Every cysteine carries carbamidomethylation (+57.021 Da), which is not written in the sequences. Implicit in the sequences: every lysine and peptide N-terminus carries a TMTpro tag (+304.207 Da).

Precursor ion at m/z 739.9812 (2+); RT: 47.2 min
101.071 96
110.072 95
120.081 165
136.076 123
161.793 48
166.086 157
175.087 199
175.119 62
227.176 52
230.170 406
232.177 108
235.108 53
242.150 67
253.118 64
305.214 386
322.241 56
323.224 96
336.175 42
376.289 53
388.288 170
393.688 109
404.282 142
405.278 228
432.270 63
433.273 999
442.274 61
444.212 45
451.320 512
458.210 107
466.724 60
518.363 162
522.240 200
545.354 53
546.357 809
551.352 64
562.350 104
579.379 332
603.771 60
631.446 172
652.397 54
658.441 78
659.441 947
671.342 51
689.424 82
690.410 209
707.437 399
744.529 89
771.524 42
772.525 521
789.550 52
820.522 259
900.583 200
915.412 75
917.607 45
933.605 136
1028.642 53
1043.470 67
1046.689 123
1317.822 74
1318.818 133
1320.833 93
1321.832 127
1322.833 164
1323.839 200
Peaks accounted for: 451.320 y1 +K; 579.379 y2 +Q; 707.437 y3 +Q; 820.522 y4 +I; 933.605 y5 +L; 1046.689 y6 +L; 433.273 b1 +Q; 546.357 b2 +L; 659.441 b3 +L; 772.525 b4 +I; 900.583 b5 +Q; 1028.642 b6 +Q; 562.350 y2-NH3; 689.424 y3-H2O; 690.410 y3-NH3; 405.278 a1; 518.363 a2; 631.446 a3; 744.529 a4; 227.176 int(LL); 242.150 int(IQ); 101.071 Q immonium; 305.214 whole tag
Rank 1: QLLIQQK
Confidence: high, 95%
PTMs: only the fixed ones | Formula: C55[13C]14H121N13[15N]4O17 | Monoisotopic mass: 1477.9477 Da | Precursor mass error: +0.1 ppm | Share of listed intensity explained: 63% | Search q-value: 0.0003 | Precursor neutral mass: 1477.948 Da | Order not fixed by the main ion series: none

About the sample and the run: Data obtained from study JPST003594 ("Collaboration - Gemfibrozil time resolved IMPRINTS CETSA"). The analysed material came from Homo sapiens. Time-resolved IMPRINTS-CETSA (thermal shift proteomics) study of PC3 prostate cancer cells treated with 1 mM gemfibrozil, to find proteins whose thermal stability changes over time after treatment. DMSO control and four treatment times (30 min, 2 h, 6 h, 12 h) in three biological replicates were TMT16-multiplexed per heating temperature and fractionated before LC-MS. PC3 cells treated with gemfibrozil or DMSO, heat-challenged at several temperatures, soluble proteins digested, TMT16 labelled and pooled per temperature, fractionated offline, analysed on a Q Exactive. Conditions of this sample: strain: PC3; fraction: 18. The proteins were cleaved with trypsin. How were the spectra acquired? On Q Exactive, using HCD.